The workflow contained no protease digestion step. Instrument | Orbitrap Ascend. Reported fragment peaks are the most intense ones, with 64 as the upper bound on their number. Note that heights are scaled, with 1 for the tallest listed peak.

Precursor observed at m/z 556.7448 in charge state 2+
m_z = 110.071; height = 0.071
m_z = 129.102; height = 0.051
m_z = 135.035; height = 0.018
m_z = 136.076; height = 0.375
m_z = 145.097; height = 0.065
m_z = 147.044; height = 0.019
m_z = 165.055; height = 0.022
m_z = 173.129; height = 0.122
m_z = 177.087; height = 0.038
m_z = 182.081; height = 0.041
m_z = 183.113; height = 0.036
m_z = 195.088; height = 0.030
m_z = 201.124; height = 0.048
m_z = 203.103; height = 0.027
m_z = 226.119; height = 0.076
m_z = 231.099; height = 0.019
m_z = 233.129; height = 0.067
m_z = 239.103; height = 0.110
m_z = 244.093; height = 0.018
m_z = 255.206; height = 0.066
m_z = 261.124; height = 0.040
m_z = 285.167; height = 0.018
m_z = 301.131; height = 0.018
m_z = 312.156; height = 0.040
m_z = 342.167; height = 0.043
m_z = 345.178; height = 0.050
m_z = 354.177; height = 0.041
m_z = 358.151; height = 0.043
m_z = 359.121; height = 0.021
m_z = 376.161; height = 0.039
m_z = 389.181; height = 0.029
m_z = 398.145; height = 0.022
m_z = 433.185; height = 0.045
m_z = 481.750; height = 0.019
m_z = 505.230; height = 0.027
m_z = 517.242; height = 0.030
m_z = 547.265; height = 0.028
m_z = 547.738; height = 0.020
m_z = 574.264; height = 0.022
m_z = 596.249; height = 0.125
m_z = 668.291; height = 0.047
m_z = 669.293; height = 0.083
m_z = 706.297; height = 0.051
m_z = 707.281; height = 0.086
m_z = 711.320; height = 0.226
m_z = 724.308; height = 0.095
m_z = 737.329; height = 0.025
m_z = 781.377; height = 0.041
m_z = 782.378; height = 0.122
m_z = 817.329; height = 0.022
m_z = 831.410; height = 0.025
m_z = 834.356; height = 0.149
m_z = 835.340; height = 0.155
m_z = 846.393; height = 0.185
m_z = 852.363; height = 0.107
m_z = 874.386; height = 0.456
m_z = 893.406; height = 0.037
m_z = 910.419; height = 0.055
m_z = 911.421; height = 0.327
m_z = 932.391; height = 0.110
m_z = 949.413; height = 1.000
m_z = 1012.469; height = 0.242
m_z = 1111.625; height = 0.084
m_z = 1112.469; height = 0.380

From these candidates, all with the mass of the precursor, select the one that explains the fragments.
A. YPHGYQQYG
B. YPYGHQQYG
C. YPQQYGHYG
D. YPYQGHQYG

Candidate C: YPQQYGHYG. Matched b and y ions per candidate: 5 for A, 5 for B, 12 for C and 5 for D.

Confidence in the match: 99%
Marked peaks:
110.071: imm(H)
136.076: imm(Y)
195.088: internal GH
226.119: internal PQ
233.129: a2+
239.103: y2+
261.124: b2+
301.131: internal HY
354.177: internal PQQ
358.151: y3-H2O+
376.161: y3+
389.181: b3+
433.185: y4+
517.242: b4+
547.738: p-H2O++
574.264: internal PQQYG
596.249: y5+
707.281: y6-NH3+
711.320: internal PQQYGH
724.308: y6+
737.329: b6+
835.340: y7-NH3+
846.393: a7+
852.363: y7+
874.386: b7+
932.391: y8-NH3+
949.413: y8+